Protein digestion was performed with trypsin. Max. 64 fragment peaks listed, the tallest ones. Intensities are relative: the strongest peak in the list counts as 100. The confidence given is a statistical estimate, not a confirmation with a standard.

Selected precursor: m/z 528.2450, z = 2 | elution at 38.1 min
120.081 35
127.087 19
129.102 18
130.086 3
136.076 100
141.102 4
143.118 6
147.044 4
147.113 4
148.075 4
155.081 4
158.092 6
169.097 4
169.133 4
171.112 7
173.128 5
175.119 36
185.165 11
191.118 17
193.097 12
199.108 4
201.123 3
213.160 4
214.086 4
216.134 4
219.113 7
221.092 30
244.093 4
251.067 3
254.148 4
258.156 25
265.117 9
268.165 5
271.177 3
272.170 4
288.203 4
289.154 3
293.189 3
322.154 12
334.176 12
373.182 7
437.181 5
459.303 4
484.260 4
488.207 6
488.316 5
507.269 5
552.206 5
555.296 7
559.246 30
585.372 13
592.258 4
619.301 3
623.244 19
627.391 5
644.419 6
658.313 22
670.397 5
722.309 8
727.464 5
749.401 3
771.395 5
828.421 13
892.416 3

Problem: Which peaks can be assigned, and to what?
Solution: 136.076 = immonium Y; 158.092 = y1-NH3; 175.119 = y1; 193.097 = a2; 221.092 = b2; 258.156 = y2-CH4SO; 322.154 = y2; 334.176 = b3; 373.182 = y3-CH4SO; 437.181 = y3; 488.207 = y4-CH4SO; 552.206 = y4; 559.246 = y5-CH4SO; 619.301 = b6; 623.244 = y5; 658.313 = y6-CH4SO; 722.309 = y6; 771.395 = y7-CH4SO; 828.421 = y8-CH4SO; 892.416 = y8

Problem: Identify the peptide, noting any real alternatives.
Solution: YGLVADDM[Oxidation]R
Probability correct: 0.99
Alternatives: none

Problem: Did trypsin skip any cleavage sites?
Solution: No missed sites.

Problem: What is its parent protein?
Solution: BRO1 domain-containing protein (PTSG_06972, F2UFC2, Salpingoeca rosetta), residues 179 to 187.

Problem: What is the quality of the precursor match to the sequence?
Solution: The m/z calculates to 528.2449, so the error is +0.1 ppm.

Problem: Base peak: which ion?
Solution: mz=136.076; ion=immonium Y; description=the immonium ion of tyrosine